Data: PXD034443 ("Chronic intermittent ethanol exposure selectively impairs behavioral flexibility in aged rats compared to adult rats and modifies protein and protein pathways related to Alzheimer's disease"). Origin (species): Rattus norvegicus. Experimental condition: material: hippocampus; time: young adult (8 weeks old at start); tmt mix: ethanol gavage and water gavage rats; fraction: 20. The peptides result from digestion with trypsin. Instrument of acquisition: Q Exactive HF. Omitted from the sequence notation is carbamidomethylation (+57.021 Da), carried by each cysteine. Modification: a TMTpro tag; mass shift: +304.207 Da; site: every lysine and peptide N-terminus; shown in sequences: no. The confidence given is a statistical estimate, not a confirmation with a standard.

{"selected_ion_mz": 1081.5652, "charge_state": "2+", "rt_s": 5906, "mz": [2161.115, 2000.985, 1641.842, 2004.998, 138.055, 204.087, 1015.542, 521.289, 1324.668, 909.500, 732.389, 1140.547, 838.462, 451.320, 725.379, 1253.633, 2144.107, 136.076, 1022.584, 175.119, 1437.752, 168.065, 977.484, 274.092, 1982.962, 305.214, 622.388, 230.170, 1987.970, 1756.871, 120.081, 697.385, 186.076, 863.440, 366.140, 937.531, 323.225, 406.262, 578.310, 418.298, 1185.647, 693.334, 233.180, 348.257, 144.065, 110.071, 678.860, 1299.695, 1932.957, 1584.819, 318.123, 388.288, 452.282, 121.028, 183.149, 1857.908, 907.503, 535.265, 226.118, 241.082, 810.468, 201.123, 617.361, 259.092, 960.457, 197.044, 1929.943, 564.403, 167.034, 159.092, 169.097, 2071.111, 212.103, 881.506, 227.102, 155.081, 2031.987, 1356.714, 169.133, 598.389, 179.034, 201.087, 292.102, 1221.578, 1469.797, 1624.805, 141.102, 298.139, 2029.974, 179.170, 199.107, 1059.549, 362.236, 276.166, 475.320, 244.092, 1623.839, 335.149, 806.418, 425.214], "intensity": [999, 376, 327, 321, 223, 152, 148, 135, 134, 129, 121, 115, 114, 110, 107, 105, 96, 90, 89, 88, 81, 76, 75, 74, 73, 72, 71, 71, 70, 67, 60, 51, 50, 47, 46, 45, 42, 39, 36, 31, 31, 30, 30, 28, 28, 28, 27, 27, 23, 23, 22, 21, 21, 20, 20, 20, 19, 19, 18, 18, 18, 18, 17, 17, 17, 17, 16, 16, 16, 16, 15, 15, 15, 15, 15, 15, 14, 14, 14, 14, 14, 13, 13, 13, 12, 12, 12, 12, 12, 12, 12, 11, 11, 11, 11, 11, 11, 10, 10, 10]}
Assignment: TDGFLALYNGLSASLCR (prob. 99%)
Modified residues: only the fixed ones
Chemical formula: C89[13C]7H153N23[15N]2O29S
Intensity explained: 36%
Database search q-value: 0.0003
Protein's organism: Rattus norvegicus
Precursor neutral mass: 2161.116 Da
Order not shown by the fragments: S12-A13, S14-L15
Explained peaks: imm F = 120.081; imm Y = 136.076; y1 = 175.119; tag ion = 305.214; y2-17 = 318.123; y2 = 335.149; b1 = 406.262; b2 = 521.289; y4 = 535.265; b3 = 578.310; y6 = 693.334; a4 = 697.385; b4 = 725.379; y7 = 806.418; a5 = 810.468; b5 = 838.462; y8 = 863.440; a6 = 881.506; b6 = 909.500; y9-17 = 960.457; y9 = 977.484; b7 = 1022.584; y10 = 1140.547; b8 = 1185.647; y11 = 1253.633; b9 = 1299.695; y12 = 1324.668; b10 = 1356.714; y13 = 1437.752; b11 = 1469.797; y14 = 1584.819; y15-18 = 1623.839; y15-17 = 1624.805; y15 = 1641.842; y16 = 1756.871